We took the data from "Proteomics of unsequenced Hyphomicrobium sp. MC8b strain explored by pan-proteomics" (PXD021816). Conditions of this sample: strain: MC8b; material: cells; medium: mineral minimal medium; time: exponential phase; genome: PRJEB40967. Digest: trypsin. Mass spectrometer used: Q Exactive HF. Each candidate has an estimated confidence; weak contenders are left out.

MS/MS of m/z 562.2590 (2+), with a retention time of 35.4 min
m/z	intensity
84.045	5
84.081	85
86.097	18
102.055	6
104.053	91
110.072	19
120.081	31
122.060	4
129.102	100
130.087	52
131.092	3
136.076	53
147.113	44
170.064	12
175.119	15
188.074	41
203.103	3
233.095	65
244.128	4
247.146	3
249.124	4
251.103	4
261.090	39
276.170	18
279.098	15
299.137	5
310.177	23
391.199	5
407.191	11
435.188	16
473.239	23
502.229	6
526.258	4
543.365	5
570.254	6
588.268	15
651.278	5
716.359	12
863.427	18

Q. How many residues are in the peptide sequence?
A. Peptide length = 8 residues.

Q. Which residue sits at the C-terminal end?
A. It is lysine (K).

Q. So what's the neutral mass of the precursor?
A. 1122.503 Da, where the mass equals 2 times (m/z − 1.00728).

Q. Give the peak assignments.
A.
147.113 y1 +K
310.177 y2 +Y
473.239 y3 +Y
588.268 y4 +D
716.359 y5 +K
863.427 y6 +F
261.090 b2 +ME
651.278 b5 +FKD
129.102 y1-H2O
130.087 y1-NH3
570.254 y4-H2O
233.095 a2
244.128 int KD
251.103 int DY-CO
276.170 int FK
279.098 int DY
391.199 int FKD
407.191 int KDY
84.045 imm. E-H2O
84.081 imm. K-NH3
102.055 imm. E
104.053 imm. M
120.081 imm. F
136.076 imm. Y
131.092 y1-NH3 isotope

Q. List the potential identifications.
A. MEFKDYYK (99%)

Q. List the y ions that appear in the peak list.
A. y1, y2, y3, y4, y5 and y6.

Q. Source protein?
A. Curved DNA-binding protein (SAMN04488557_2717, A0A1I7NQ40, Hyphomicrobium facile), residues 1 to 8.

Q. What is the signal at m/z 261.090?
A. m/z 261.090 is b2: the first 2 residues (ME), charge 1+.

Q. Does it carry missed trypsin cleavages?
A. Missed sites: 1, after K4.